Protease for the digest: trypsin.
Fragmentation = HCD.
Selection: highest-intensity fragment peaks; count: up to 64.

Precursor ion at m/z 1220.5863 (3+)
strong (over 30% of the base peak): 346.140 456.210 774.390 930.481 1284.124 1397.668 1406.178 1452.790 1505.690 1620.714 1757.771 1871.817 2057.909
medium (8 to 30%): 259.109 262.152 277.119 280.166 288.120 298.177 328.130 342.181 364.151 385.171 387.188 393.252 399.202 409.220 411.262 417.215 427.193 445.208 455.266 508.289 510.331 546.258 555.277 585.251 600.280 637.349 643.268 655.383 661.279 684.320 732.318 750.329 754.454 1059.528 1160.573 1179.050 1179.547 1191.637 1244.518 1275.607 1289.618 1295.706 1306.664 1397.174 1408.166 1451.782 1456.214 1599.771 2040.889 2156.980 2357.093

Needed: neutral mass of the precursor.
The value is 3658.737 Da, the product of (m/z − 1.00728) and 3.

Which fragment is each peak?
262.15 (y2 +SR), 409.22 (y3 +F), 508.29 (y4 +V), 774.39 (y6 +HE), 930.48 (y8 +GV), 1059.53 (y9 +E), 1160.57 (y10 +T), 1289.62 (y11 +E), 1505.69 (y13 +SE), 1620.71 (y14 +D), 1757.77 (y15 +H), 1871.82 (y16 +N), 2057.91 (y17 +W), 2156.98 (y18 +V), 2357.09 (y20 +SL), 1179.05 (y20^2+), 1284.12 (y22^2+ +PI), 1406.18 (y24^2+ +PF), 277.12 (b2 +EF), 364.15 (b3 +S), 750.33 (b7), 2040.89 (y17-NH3), 1275.61 (y22-NH3^2+), 1397.17 (y24-H2O^2+), 1397.67 (y24-NH3^2+), 259.11 (b2-H2O), 346.14 (b3-H2O), 445.21 (b4-H2O), 546.26 (b5-H2O), 661.28 (b6-H2O), 732.32 (b7-H2O), 280.17 (PIS-H2O internal), 288.12 (TDA internal), 298.18 (PIS internal), 342.18 (PFP internal), 387.19 (VTDA internal), 411.26 (PISL internal), 455.27 (PFPI internal), 510.33 (PISLV internal), 655.38 (PFPISL internal), 1179.55 (y20^2+ iso1)

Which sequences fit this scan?
EFSVTDAVPFPISLVWNHDSEETEGVHEVFSR
Certainty: 0.99
Next best: -

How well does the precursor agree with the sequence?
A theoretical m/z of 1220.5811 puts the error at +4.2 ppm.

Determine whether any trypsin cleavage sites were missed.
Count: 0.